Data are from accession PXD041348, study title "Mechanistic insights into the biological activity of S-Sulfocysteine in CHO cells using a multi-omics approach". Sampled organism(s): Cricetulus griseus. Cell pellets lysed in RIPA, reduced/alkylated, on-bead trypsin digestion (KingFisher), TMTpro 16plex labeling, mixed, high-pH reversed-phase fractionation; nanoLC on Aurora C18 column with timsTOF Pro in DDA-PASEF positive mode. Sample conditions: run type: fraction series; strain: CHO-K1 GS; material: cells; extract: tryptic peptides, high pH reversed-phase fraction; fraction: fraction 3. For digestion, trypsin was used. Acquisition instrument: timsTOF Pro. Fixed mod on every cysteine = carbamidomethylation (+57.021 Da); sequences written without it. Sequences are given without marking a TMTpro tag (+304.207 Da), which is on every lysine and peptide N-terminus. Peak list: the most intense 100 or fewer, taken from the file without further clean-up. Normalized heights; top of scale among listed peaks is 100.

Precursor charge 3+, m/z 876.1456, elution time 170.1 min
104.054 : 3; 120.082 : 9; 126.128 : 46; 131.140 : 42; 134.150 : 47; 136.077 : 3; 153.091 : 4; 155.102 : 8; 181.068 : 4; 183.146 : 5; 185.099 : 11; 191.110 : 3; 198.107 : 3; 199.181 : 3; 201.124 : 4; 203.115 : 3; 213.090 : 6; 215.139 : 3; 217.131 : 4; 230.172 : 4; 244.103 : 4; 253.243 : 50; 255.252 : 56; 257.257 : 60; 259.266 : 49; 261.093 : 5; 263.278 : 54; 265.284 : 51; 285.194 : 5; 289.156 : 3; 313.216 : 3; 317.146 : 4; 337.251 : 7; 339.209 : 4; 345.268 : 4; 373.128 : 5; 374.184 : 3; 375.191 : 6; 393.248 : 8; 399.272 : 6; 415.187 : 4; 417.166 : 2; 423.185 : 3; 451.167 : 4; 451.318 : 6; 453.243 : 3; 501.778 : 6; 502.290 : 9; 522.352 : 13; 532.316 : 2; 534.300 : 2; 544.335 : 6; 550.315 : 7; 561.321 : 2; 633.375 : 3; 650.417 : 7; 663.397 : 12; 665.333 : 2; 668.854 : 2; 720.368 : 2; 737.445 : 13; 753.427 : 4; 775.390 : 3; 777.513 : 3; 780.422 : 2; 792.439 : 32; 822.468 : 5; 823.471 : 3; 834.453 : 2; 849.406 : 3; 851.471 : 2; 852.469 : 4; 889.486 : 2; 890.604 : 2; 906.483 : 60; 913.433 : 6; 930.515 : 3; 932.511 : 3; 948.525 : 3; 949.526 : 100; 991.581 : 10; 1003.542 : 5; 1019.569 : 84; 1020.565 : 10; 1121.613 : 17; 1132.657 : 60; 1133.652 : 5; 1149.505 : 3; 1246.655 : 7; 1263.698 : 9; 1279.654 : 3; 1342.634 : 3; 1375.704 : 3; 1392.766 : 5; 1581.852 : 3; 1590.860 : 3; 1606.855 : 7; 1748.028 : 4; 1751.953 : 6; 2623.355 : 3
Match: GTSLENLIMEITAPDSQAK [near certain]
Mass error: -1.2 ppm
Explained intensity: 51%
Residues the ladder does not order: G1-S3, E10-I11
What each peak is:
451.318: y1+
522.352: y2+
650.417: y3+
737.445: y4+
852.469: y5+
949.526: y6+
1121.613: y8+
550.315: b3+
663.397: b4+
792.439: b5+
906.483: b6+
1019.569: b7+
1132.657: b8+
1263.698: b9+
1606.855: b12+
834.453: y5-H2O+
932.511: y6-NH3+
1003.542: y7-NH3+
501.778: y7-H2O++
1246.655: b9-NH3+
1375.704: b10-NH3+
201.124: SL internal
215.139: IT internal
104.054: imm M
126.128: reporter
131.140: reporter
134.150: reporter
1020.565: b7+ iso1
1133.652: b8+ iso1